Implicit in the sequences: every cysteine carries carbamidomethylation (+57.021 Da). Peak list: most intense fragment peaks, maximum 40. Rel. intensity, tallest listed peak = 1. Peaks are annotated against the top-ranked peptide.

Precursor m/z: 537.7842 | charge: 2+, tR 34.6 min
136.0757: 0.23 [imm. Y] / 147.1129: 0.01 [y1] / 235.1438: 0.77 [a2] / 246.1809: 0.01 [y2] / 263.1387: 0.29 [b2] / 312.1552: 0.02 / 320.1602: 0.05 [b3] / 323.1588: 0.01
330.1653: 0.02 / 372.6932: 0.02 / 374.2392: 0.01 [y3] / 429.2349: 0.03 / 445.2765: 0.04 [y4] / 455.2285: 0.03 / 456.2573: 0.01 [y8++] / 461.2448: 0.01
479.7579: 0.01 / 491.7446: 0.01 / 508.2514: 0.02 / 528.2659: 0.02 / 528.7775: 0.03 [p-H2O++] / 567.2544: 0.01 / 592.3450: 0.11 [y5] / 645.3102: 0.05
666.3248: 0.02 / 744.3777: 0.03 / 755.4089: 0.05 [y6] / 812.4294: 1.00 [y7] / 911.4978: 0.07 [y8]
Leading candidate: YVGYFAQVK
Confidence: near certain, 99%
Modified residues: none; Elemental formula: C53H75N11O13; Monoisotopic mass: 1073.5546 Da; Mass error: -0.7 ppm; Order not fixed by the main ion series: none

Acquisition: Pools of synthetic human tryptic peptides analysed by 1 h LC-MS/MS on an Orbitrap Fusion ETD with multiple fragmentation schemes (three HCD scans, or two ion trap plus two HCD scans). Recorded for this sample: run type: standard. Ion dissociation was performed by HCD. No biological sample was used; the peptides were synthesised.